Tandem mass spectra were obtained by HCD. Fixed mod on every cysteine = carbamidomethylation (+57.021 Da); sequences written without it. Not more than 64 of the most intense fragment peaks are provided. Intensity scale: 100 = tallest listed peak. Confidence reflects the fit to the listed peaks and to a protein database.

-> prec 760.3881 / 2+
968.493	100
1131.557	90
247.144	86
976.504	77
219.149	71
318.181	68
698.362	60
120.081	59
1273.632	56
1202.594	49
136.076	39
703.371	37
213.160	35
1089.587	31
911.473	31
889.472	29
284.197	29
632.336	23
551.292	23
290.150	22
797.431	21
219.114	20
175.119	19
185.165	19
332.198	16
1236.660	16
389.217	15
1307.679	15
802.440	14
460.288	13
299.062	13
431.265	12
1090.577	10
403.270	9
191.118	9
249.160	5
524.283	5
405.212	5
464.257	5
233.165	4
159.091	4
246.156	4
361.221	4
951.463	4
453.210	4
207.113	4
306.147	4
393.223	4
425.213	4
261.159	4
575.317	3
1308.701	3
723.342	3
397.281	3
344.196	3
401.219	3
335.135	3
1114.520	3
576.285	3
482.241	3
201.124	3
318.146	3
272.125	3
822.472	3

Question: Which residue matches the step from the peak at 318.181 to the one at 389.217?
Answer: Taking the difference yields 71.036, in agreement with alanine (A), residue mass 71.037.

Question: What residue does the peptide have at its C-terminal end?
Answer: The residue is arginine (R).

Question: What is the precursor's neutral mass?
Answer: 1518.762 Da. Working: subtract the proton mass 1.00728 from the m/z, then multiply by 2.

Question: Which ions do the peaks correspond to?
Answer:
175.119,y1
246.156,y2
393.223,y3
464.257,y4
551.292,y5
698.362,y6
797.431,y7
911.473,y8
968.493,y9
1131.557,y10
1202.594,y11
1273.632,y12
247.144,b2
318.181,b3
389.217,b4
723.342,b7
951.463,b9-H2O
219.149,a2
361.221,a4
191.118,internal FA-CO
219.114,internal FA
290.150,internal FAA
306.147,internal AAY
335.135,internal YGN
405.212,internal VFSA
453.210,internal FAAY
120.081,F immonium
136.076,Y immonium

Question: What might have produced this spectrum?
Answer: VFAAYGNVFSAFAR
ID confidence: near certain, 99%
Runners-up: none
Likely co-fragmented peptide: VLAFLSSVAGDALTR (2+, m/z 760.43): b2 213.160, b3 284.197, b4 431.265, y4 460.288, y5 575.317, y6 632.336, y7 703.371, y8 802.440, y9 889.472, y10 976.504, y11 1089.587, y12 1236.660